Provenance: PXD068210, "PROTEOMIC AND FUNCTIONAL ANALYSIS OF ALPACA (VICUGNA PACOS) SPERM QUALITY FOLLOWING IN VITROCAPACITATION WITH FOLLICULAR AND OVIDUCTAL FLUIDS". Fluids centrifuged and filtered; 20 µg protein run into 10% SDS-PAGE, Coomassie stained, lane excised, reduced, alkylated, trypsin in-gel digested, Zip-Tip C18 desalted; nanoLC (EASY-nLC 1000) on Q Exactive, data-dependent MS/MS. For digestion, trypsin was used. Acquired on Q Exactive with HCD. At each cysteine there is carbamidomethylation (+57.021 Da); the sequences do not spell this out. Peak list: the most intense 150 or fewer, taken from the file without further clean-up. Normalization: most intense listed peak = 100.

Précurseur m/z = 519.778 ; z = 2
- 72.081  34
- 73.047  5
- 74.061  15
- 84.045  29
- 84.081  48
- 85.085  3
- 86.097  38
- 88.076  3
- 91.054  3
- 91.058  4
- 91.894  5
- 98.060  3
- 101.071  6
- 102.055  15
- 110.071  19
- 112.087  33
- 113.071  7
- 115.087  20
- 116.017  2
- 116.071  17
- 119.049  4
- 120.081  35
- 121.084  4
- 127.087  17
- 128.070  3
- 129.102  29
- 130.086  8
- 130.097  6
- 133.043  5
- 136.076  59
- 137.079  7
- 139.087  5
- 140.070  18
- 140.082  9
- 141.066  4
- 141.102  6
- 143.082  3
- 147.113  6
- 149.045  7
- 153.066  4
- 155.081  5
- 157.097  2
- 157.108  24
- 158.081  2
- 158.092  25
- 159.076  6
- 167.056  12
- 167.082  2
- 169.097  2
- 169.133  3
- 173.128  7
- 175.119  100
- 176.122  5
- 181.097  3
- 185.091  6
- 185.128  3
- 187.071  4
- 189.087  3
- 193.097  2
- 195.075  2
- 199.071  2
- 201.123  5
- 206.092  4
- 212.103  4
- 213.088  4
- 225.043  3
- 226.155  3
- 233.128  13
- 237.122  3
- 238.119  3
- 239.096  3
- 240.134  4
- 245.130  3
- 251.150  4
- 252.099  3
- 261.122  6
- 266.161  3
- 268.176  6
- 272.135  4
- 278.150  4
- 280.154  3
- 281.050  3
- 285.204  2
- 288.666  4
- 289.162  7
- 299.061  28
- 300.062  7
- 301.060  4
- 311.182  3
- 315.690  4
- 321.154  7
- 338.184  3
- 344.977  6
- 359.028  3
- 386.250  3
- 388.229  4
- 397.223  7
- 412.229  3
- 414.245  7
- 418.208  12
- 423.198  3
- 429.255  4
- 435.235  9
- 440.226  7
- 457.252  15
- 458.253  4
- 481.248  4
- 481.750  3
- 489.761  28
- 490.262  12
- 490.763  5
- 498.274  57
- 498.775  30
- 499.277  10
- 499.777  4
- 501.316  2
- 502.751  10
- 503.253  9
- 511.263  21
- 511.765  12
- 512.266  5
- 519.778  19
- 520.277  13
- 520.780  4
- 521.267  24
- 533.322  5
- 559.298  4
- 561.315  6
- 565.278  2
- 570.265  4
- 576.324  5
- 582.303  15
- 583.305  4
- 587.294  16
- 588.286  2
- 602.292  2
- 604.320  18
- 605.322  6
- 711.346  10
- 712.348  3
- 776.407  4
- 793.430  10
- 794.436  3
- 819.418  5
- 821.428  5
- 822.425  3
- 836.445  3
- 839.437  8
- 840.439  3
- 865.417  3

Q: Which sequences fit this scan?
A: RK(+43.01)EFPYR
Confidence in the match: strong
Other contenders: (+43.01)-RKEFPYR, very weak

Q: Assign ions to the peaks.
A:
84.045,imm. E-H2O
102.055,imm. E
112.087,imm. R-NH3
120.081,imm. F
121.084,imm. F M+1
136.076,imm. Y
137.079,imm. Y M+1
157.108,y1-H2O
158.092,y1-NH3
175.119,y1
176.122,y1 M+1
311.182,b2-NH3
321.154,y2-NH3
338.184,y2
418.208,y3-NH3
429.255,a3
435.235,y3
440.226,b3-NH3
457.252,b3
458.253,b3 M+1
511.263,p-NH3 2+
511.765,p-NH3 2+ M+1
512.266,p-NH3 2+ M+2
519.778,p 2+
520.277,p 2+ M+1
520.780,p 2+ M+2
565.278,y4-NH3
576.324,a4
582.303,y4
583.305,y4 M+1
587.294,b4-NH3
604.320,b4
605.322,b4 M+1
711.346,y5
712.348,y5 M+1
865.417,y6-NH3

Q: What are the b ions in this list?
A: b3 and b4.

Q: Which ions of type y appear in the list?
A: y1, y2, y3, y4 and y5.

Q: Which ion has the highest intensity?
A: The m/z 175.119 peak is y1, meaning the last residue (R), charge 1+.